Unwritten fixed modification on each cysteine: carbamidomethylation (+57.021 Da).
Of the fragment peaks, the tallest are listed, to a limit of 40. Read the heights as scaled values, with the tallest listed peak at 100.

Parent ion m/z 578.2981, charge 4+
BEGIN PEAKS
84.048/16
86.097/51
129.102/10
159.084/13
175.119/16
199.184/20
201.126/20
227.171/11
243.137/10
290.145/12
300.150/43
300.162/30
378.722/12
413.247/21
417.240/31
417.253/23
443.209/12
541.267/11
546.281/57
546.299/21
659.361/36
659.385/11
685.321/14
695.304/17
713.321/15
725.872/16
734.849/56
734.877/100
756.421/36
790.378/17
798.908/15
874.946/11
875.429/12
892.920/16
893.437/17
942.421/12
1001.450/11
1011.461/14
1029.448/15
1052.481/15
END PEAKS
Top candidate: ADLLLSTQPGREEGSPLELER 0.90
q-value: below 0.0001 | Protein: Amino acid transporter heavy chain SLC3A2 (SLC3A2, P08195) | Location: 593-613 | Species: Homo sapiens | Residues whose order the peaks leave open: A1-L3, L5-T7, P9-S15, L19-E20
Peak labels:
imm(L/I)	86.097
y1+	175.119
b3+	300.150
y6++	378.722
b4+	413.247
y3+	417.240
y4+	546.281
y5+	659.361
b14-NH3++	725.872
y13++	734.877
y6+	756.421
y14-NH3++	790.378
y14++	798.908

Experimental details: organism=Homo sapiens. Recorded for this sample: strain: 201B7 induced pluripotent stem cell line (passage 32); material: cell lysate tryptic digest. Protein cleavage by trypsin. Spectra were acquired on TripleTOF 5600.